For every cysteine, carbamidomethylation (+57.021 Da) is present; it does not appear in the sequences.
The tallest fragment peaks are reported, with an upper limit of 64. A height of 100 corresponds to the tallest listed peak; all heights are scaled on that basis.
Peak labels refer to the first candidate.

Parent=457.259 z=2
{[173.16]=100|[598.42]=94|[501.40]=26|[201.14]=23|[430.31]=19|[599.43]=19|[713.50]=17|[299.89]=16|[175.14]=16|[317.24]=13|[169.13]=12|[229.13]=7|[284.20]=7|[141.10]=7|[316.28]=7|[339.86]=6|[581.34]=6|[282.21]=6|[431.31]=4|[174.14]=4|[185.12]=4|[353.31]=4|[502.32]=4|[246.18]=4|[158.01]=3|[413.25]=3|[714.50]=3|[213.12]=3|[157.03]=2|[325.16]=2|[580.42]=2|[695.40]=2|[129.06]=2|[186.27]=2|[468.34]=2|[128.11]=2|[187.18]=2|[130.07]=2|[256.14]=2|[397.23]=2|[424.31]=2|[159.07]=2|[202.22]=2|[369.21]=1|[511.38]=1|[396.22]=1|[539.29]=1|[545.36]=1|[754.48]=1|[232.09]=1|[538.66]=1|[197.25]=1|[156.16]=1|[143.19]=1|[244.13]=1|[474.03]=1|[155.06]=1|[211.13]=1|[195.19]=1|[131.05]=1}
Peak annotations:
173.16	a2
175.14	y1
201.14	b2
229.13	y2-NH3
246.18	y2
299.89	y6^2+
316.28	b3
317.24	y3
430.31	y4
431.31	y4 isotope
501.40	y5
502.32	y5 isotope
581.34	y6-NH3
598.42	y6
599.43	y6 isotope
695.40	y7-H2O
713.50	y7
714.50	y7 isotope
Candidates:
  SLDPAIAAR, almost certain
Mods: none
Chemical formula: C39H68N12O13
Calculated monoisotopic mass: 912.5029 Da
Cleavages seen: 7 of 8
Observed mass: 912.503 Da
Residues whose order the peaks leave open: S1-L2

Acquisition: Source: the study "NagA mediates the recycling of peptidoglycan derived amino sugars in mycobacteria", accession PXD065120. organism=Mycolicibacterium smegmatis. The sample: material: whole cells; medium: Middlebrook 7H9; time: mid-exponential phase (OD600 0.8); genotype: wild type. Protease for the digest: trypsin. Instrument: Orbitrap Fusion. Fragment m/z values are accurate only to about 0.5.